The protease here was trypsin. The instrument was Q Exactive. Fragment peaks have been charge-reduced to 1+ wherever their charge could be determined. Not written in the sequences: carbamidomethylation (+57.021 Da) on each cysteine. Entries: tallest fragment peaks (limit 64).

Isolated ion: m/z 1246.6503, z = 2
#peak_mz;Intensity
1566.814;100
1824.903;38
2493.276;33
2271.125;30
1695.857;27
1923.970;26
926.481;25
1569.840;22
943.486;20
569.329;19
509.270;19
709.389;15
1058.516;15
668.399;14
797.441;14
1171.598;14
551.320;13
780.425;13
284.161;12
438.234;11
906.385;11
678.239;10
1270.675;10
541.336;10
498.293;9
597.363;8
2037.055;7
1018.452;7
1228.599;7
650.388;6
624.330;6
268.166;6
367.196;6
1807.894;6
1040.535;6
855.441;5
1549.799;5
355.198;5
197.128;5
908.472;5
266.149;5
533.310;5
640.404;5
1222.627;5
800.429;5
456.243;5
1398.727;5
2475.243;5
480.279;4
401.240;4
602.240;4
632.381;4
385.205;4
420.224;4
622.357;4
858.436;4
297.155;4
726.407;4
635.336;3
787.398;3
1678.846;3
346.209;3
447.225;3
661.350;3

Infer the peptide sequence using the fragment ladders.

Given a precursor m/z of 1246.6503 and a charge of 2+, the neutral mass equals 2491.286 Da.

y series, reading in from the C-terminus, initial value water plus a proton (19.018):
y ion 346.209: +327.191 = an unassigned stretch
y ion 509.270: +163.061 = Y
y ion 622.357: +113.087 = L/I
y ion 709.389: +87.032 = S
y ion 780.425: +71.036 = A
y ion 943.486: +163.061 = Y
y ion 1058.516: +115.030 = D
y ion 1171.598: +113.082 = L/I
y ion 1270.675: +99.077 = V
y ion 1398.727: +128.052 = Q
y ion 1566.814: +168.087 = a gap that could be A + P
y ion 1695.857: +129.043 = E
y ion 1824.903: +129.046 = E
y ion 1923.970: +99.067 = V
y ion 2037.055: +113.085 = L/I
How far from the last y ion to MH+? 455.24 = an unassigned stretch

b series (read from the N-terminus; start 1.007, a proton):
b ion 268.166: +267.159 = an unassigned stretch
b ion 355.198: +87.032 = S
b ion 456.243: +101.045 = T
b ion 569.329: +113.086 = L/I
b ion 668.399: +99.070 = V
b ion 797.441: +129.042 = E
b ion 926.481: +129.040 = E
b ion 1222.627: +296.146 = an unassigned stretch
b ion 1549.799: +327.172 = an unassigned stretch

These steps get as far as <gap 267.159>STLVEE<gap 168.087>QVLDYASLY<gap 327.191>, leaving the gaps open. Read L as L or I.

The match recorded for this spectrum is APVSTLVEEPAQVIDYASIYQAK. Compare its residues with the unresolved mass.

APV accounts for the 267.159 gap (calc. 267.158).
PA accounts for the 168.087 gap (calc. 168.090).
QAK accounts for the 327.191 gap (calc. 327.191).
Whole peptide: calculated 2491.285 Da, measured 2491.286.

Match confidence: 0.99
Fragment ions: 1566.814 [y14] | 1824.903 [y16] | 1695.857 [y15] | 1923.970 [y17] | 926.481 [b9] | 943.486 [y8] | 569.329 [b6] | 509.270 [y4] | 709.389 [y6] | 1058.516 [y9] | 668.399 [b7] | 797.441 [b8] | 1171.598 [y10] | 551.320 [b6-18] | 780.425 [y7] | 284.161 [PVS internal] | 438.234 [b5-18] | 1270.675 [y11] | 541.336 [a6] | 498.293 [PVSTL internal] | 597.363 [PVSTLV internal] | 2037.055 [y18] | 650.388 [b7-18] | 268.166 [b3] | 1549.799 [b15] | 355.198 [b4] | 197.128 [PV internal] | 908.472 [b9-18] | 266.149 [PVS-18 internal] | 640.404 [a7] | 1222.627 [b12] | 456.243 [b5] | 1398.727 [y12] | 401.240 [VSTL internal] | 622.357 [y5] | 297.155 [PAQ internal] | 1678.846 [y15-17] | 346.209 [y3]